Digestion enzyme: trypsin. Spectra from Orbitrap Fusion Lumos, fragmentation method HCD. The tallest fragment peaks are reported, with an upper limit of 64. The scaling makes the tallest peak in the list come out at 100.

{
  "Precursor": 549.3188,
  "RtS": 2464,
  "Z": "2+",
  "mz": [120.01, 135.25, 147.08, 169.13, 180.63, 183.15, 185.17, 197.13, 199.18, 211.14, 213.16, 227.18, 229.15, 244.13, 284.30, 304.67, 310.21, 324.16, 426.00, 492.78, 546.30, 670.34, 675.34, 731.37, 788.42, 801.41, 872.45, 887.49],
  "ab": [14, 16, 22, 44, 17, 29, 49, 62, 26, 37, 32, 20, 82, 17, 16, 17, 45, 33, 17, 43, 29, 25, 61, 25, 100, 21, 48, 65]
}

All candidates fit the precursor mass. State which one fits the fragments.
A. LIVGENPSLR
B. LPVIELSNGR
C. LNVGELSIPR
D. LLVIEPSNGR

LPVIELSNGR, labeled B. Totals of matched b and y ions: 2 for A, 7 for B, 1 for C and 2 for D.

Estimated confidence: 0.99
Identified fragments:
  169.13 int. PV-CO
  183.15 a2
  185.17 int. VI-CO
  197.13 int. PV
  211.14 b2
  213.16 int. VI
  310.21 b3
  492.78 y9++
  546.30 y5
  675.34 y6
  788.42 y7
  887.49 y8